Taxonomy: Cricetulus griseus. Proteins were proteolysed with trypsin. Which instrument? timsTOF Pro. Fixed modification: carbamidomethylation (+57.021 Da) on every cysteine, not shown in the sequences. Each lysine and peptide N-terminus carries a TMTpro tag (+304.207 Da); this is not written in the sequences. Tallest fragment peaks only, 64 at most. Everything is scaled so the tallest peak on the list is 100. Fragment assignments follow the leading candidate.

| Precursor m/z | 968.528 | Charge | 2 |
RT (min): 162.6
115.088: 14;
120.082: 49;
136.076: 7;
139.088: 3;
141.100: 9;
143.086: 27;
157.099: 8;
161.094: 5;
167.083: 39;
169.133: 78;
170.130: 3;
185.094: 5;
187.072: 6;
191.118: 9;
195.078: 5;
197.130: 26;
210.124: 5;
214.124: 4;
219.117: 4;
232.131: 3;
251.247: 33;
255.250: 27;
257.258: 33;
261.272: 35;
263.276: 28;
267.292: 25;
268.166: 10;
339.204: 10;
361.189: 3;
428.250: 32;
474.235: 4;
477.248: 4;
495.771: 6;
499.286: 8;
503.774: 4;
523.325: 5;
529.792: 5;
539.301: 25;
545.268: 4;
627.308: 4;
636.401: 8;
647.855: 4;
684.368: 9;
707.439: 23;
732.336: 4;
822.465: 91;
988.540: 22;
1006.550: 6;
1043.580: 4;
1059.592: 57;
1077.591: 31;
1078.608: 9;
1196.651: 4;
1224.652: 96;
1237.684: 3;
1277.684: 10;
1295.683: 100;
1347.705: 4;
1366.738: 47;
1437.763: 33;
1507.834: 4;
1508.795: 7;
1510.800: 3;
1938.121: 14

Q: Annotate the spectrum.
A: y2 at 161.094, y3 at 232.131, y5 at 428.250, y6 at 499.286, b2 at 523.325, b3 at 636.401, b4 at 707.439, b5 at 822.465, b7 at 1006.550, b8 at 1077.591, b9 at 1224.652, b10 at 1295.683, b11 at 1366.738, b12 at 1437.763, b13 at 1508.795, b7-H2O at 988.540, b8-H2O at 1059.592, b10-H2O at 1277.684, int PV-CO at 169.133, int AD at 187.072, int PV at 197.130, int APV at 268.166, int AAPV at 339.204, int AFAA at 361.189, int PSAFA at 474.235, int PSAFAA at 545.268, Imm-F at 120.082

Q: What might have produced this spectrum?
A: AFLADPSAFAAAAPVAAA, probability 99%

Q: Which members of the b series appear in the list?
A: b2, b3, b4, b5, b7, b8, b9, b10, b11, b12 and b13.

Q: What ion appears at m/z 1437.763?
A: Peak at m/z 1437.763, assigned b12: the first 12 residues (AFLADPSAFAAA), charge 1+.